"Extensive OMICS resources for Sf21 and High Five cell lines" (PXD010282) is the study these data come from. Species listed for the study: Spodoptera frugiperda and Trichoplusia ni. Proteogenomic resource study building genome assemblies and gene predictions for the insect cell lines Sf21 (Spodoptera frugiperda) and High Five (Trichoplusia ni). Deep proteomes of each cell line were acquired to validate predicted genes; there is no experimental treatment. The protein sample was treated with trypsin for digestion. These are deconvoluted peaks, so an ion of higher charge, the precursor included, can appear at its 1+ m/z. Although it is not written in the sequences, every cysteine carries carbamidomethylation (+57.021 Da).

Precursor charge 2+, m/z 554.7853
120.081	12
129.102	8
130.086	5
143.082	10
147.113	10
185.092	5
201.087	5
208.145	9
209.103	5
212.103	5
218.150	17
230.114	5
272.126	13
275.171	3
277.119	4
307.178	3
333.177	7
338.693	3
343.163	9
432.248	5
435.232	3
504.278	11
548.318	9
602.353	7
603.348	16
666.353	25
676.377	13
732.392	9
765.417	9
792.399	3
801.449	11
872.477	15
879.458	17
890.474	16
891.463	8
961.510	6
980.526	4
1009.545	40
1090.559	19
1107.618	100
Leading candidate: QTFEVTQQK
Est. probability: 99%
Mods: none | Elemental formula: C48H77N13O17 | Error: +0.0 ppm | Intensity explained: 21% | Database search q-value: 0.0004
What each peak is: 120.08 imm(F); 129.10 y1-H2O; 130.09 y1-NH3; 147.11 y1; 212.10 b2-H2O; 230.11 b2; 275.17 y2; 504.28 y4; 603.35 y5; 732.39 y6; 879.46 y7